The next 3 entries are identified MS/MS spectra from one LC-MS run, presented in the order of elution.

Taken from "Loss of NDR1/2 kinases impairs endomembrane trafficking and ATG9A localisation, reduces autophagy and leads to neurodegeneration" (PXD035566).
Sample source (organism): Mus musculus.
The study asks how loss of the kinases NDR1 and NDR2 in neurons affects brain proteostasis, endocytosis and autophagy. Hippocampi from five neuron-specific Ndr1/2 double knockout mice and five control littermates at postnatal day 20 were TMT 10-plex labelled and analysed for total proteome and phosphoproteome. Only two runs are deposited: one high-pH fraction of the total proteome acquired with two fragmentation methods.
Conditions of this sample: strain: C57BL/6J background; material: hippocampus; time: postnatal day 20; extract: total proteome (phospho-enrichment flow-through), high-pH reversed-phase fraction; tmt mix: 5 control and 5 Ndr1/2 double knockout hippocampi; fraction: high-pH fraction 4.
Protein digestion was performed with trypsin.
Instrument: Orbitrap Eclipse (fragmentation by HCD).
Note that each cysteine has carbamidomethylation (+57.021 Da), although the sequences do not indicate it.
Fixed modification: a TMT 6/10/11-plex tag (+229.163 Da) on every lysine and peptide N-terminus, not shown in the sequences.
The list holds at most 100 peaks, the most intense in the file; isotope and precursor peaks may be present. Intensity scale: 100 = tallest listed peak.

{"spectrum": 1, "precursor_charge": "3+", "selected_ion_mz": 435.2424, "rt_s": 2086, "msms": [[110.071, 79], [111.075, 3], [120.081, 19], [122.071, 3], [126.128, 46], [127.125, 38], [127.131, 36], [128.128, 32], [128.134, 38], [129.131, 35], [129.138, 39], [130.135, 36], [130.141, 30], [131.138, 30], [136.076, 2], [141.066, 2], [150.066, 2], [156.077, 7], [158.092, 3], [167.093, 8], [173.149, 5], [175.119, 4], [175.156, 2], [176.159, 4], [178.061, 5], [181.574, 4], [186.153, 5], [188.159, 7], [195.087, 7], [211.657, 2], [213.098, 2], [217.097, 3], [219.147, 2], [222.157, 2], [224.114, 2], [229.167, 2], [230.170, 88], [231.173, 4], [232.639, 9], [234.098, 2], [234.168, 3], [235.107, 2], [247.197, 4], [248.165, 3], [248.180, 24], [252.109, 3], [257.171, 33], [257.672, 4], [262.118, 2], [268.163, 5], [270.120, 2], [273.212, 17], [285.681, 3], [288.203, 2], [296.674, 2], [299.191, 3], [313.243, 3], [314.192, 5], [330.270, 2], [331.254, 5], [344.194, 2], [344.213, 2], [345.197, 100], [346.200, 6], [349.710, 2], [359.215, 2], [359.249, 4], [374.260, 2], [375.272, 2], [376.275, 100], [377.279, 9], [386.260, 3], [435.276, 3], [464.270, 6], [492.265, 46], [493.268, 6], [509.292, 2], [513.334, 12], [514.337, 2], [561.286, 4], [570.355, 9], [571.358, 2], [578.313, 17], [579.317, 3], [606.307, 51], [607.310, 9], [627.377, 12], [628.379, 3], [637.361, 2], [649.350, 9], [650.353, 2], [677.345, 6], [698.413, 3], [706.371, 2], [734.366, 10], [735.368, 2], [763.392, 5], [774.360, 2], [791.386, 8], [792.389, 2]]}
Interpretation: N(deam)FNAGGHK [99%]
Protein: Non-selective voltage-gated ion channel VDAC3 (Vdac3, Q60931); Protein positions: 267-274; Taxon: Mus musculus
Peaks accounted for:
* 110.071 = immonium H
* 111.075 = immonium H 13C
* 120.081 = immonium F
* 126.128 = tag reporter
* 127.125 = tag reporter
* 127.131 = tag reporter
* 128.128 = tag reporter
* 128.134 = tag reporter
* 129.131 = tag reporter
* 129.138 = tag reporter
* 130.135 = tag reporter
* 130.141 = tag reporter
* 131.138 = tag reporter
* 167.093 = internal GH-CO
* 195.087 = internal GH
* 230.170 = cleaved tag
* 231.173 = cleaved tag 13C
* 252.109 = internal GGH
* 257.171 = y2^2
* 257.672 = y2^2 13C
* 262.118 = internal FN
* 285.681 = y3^2
* 314.192 = y4^2
* 345.197 = b1
* 346.200 = b1 13C
* 349.710 = y5^2
* 359.249 = y1-NH3
* 376.275 = y1
* 377.279 = y1 13C
* 464.270 = a2
* 492.265 = b2
* 493.268 = b2 13C
* 513.334 = y2
* 514.337 = y2 13C
* 570.355 = y3
* 571.358 = y3 13C
* 578.313 = a3
* 579.317 = a3 13C
* 606.307 = b3
* 607.310 = b3 13C
* 627.377 = y4
* 628.379 = y4 13C
* 649.350 = a4
* 650.353 = a4 13C
* 677.345 = b4
* 698.413 = y5
* 706.371 = a5
* 734.366 = b5
* 735.368 = b5 13C
* 763.392 = a6
* 774.360 = b6-NH3
* 791.386 = b6
* 792.389 = b6 13C

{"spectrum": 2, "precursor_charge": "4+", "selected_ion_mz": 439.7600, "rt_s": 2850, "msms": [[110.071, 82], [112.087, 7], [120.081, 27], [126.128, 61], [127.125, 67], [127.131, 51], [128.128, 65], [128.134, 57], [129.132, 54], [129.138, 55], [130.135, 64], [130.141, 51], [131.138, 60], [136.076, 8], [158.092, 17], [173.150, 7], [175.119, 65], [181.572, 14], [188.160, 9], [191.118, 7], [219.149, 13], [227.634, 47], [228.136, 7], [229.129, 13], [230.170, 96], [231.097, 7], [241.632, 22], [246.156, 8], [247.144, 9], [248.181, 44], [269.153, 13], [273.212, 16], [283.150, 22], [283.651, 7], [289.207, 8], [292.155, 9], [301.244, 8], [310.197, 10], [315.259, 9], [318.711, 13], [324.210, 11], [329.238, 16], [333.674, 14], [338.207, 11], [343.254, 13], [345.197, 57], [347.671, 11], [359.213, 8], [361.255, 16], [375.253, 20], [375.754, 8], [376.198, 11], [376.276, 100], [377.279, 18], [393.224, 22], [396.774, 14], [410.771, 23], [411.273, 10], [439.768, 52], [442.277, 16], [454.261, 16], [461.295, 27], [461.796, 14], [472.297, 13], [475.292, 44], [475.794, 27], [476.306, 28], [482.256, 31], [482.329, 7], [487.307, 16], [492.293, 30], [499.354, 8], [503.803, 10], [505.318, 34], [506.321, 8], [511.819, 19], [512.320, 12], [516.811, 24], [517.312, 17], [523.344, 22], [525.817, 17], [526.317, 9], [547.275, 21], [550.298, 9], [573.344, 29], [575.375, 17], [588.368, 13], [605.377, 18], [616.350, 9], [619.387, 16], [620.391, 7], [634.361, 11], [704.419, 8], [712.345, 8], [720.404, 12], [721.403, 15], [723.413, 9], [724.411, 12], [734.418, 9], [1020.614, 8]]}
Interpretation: LRHLAETAEEK with an M+1 precursor [99%]
Protein: Neuron navigator 1 (Nav1, Q8CH77); Protein positions: 1123-1133; Taxon: Mus musculus
Peaks accounted for:
* 110.071 = immonium H
* 112.087 = immonium R-NH3
* 126.128 = tag reporter
* 127.125 = tag reporter
* 127.131 = tag reporter
* 128.128 = tag reporter
* 128.134 = tag reporter
* 129.132 = tag reporter
* 129.138 = tag reporter
* 130.135 = tag reporter
* 130.141 = tag reporter
* 131.138 = tag reporter
* 230.170 = cleaved tag
* 310.197 = b3-NH3^2
* 315.259 = a1
* 318.711 = b3^2
* 343.254 = b1
* 375.253 = b4^2
* 375.754 = b4^2 13C
* 376.276 = y1
* 377.279 = y1 13C
* 410.771 = b5^2
* 411.273 = b5^2 13C
* 475.292 = b6^2
* 475.794 = b6^2 13C
* 482.329 = b2-NH3
* 487.307 = y2-H2O
* 499.354 = b2
* 505.318 = y2
* 506.321 = y2 13C
* 516.811 = b7-H2O^2
* 517.312 = b7-H2O^2 13C
* 525.817 = b7^2
* 526.317 = b7^2 13C
* 616.350 = y3-H2O
* 619.387 = b3-NH3
* 620.391 = b3-NH3 13C
* 634.361 = y3

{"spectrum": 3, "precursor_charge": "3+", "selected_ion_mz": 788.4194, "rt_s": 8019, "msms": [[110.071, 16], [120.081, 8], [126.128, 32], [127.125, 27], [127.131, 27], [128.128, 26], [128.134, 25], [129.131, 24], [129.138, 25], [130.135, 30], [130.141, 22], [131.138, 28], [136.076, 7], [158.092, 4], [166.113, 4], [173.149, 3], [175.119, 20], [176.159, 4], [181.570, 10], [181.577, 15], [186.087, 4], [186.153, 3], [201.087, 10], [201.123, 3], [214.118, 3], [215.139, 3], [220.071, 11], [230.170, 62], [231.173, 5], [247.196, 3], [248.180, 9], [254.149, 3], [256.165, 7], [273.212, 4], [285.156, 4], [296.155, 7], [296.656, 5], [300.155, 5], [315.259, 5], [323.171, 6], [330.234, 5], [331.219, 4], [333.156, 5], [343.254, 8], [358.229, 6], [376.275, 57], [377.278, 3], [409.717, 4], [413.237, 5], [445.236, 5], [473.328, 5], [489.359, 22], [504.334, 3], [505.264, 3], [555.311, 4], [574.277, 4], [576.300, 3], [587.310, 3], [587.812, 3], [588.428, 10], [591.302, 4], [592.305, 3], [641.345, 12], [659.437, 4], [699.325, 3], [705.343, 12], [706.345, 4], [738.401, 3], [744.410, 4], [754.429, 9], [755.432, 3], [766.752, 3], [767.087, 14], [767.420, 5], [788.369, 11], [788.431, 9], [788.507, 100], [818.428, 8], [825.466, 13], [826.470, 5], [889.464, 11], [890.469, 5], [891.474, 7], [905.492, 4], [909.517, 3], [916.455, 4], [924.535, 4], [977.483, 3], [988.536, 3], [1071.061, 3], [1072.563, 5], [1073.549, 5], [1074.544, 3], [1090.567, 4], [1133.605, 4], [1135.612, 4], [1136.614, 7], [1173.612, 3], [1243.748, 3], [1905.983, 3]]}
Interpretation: QM(ox)AEIAVNAVLTVADMERR with an M+1 precursor [99%]
Protein: T-complex protein 1 subunit epsilon (Cct5, P80316); Protein positions: 184-202; Taxon: Mus musculus
Peaks accounted for:
* 126.128 = tag reporter
* 127.125 = tag reporter
* 127.131 = tag reporter
* 128.128 = tag reporter
* 128.134 = tag reporter
* 129.131 = tag reporter
* 129.138 = tag reporter
* 130.135 = tag reporter
* 130.141 = tag reporter
* 131.138 = tag reporter
* 158.092 = y1-NH3
* 166.113 = y2^2
* 175.119 = y1
* 230.170 = cleaved tag
* 231.173 = cleaved tag 13C
* 285.156 = internal AVN
* 296.155 = y4^2
* 296.656 = y4^2 13C
* 330.234 = a1
* 331.219 = y2
* 358.229 = b1
* 413.237 = internal EIAV
* 505.264 = b2
* 574.277 = y4-NH3
* 576.300 = b3
* 591.302 = y4
* 592.305 = y4 13C
* 641.345 = b4-CH4SO
* 705.343 = b4
* 706.345 = b4 13C
* 754.429 = b5-CH4SO
* 755.432 = b5-CH4SO 13C
* 766.752 = parent-CH4SO^3
* 767.087 = parent-CH4SO^3 13C
* 767.420 = parent-CH4SO^3 13C2
* 818.428 = b5
* 825.466 = b6-CH4SO
* 826.470 = b6-CH4SO 13C
* 889.464 = b6
* 890.469 = b6 13C
* 924.535 = b7-CH4SO
* 977.483 = y8
* 988.536 = b7
* 1072.563 = y9-H2O
* 1073.549 = y9-NH3
* 1074.544 = y9-NH3 13C
* 1090.567 = y9
* 1173.612 = b9